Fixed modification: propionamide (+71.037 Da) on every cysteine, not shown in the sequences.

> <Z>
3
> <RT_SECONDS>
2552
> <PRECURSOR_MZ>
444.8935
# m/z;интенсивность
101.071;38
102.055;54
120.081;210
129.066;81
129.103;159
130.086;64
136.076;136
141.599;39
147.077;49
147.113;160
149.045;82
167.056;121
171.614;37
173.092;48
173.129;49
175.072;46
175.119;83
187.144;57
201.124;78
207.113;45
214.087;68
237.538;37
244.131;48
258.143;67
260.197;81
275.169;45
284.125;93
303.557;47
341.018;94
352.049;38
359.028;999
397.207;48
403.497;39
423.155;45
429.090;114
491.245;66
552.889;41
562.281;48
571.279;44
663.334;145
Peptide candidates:
- SSPADLVTATDQK [99%]
Modifications: none
Formula: C55H93N15O23
Calculated monoisotopic mass: 1331.6569 Da
Matched intensity: 29%
Bond coverage: 7 of 12
Organism: Bos taurus
Observed mass: 1331.659 Da
Peak annotations:
* 101.071 = imm. Q
* 129.103 = y1-H2O
* 130.086 = y1-NH3
* 147.077 = a2
* 147.113 = y1
* 175.072 = b2
* 244.131 = a3
* 258.143 = y2-NH3
* 275.169 = y2
* 284.125 = internal PAD
* 397.207 = internal PADL
* 491.245 = y4
* 562.281 = y5
* 571.279 = b6
* 663.334 = y6

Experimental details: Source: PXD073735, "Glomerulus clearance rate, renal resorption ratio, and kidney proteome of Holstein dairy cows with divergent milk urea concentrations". The sample is from Bos taurus. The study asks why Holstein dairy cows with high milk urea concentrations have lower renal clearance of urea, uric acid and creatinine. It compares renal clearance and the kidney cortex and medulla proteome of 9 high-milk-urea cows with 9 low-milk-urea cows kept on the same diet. Conditions of this sample: strain: German Holstein; material: kidney cortex and medulla; medium: total mixed ration, 15% crude protein. Proteins were digested with trypsin. The mass spectrometer used for acquisition was Q Exactive HF.